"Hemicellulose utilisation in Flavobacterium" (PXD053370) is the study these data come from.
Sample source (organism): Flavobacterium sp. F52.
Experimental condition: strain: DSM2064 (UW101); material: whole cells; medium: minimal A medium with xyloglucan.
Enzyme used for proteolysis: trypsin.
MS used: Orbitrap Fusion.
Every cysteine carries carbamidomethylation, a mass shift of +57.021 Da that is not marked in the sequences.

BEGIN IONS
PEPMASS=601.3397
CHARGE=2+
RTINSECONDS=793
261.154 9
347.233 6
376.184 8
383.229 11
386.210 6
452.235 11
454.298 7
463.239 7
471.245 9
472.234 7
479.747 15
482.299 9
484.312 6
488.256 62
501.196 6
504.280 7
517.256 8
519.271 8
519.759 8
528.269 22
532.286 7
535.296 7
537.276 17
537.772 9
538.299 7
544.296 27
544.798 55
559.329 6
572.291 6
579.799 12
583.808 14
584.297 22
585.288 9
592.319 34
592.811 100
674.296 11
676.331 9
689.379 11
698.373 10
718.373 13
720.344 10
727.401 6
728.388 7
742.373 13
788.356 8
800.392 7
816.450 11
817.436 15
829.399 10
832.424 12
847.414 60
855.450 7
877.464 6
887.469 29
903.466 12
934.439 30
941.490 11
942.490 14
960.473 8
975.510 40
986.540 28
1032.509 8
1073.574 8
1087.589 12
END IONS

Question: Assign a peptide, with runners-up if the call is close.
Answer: LLKEQDQISK [99%]

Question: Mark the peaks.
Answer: 347.233: y3 | 718.373: y6 | 847.414: y7 | 975.510: y8 | 488.256: y8^2 | 544.798: y9^2 | 484.312: b4 | 727.401: b6 | 855.450: b7 | 829.399: y7-H2O | 479.747: y8-NH3^2 | 501.196: int EQDQ

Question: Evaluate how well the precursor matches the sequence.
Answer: Calculated m/z: 601.3430; error: -5.5 ppm.

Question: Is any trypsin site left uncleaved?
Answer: 1; cleavage was missed after K3.